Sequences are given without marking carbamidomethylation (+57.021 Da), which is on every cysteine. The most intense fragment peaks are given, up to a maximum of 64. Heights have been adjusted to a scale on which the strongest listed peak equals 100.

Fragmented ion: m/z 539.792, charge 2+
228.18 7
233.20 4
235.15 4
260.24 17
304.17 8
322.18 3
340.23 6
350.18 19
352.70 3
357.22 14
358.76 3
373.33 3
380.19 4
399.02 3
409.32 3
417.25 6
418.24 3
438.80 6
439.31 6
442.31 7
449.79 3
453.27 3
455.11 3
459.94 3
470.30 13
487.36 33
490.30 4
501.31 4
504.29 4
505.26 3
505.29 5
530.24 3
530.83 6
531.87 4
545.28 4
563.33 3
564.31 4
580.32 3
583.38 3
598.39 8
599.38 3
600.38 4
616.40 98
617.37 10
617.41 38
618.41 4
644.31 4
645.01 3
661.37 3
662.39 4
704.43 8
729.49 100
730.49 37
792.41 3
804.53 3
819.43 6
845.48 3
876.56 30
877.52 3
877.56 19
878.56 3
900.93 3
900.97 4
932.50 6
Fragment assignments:
y2+: 260.24
y3+: 373.33
y4+: 487.36
y5+: 616.40
y6+: 729.49
y7+: 876.56
b3+: 350.18
b7+: 819.43
b8+: 932.50
y4-NH3+: 470.30
y5-H2O+: 598.39
a3+: 322.18
a5+: 564.31
y5+ M+1: 617.37
y6+ M+1: 730.49
y7+ M+1: 877.52
Interpretation: SDFLENILK (confidence 0.99)
Mods: none
Theoretical neutral mass: 1077.5706 Da
Cleavages seen: 7 of 8
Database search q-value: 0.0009
Organism: Saccharomyces cerevisiae
Stretches of unproven order: S1-D2

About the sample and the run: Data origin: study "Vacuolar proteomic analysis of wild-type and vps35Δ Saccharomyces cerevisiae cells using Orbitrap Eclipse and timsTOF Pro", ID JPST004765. Taxonomy: Saccharomyces cerevisiae. Recorded for this sample: strain: BY4741; material: isolated vacuoles; genotype: vps35 deletion; time: stationary phase. Digested with trypsin. Fragment tolerance: 0.5 m/z.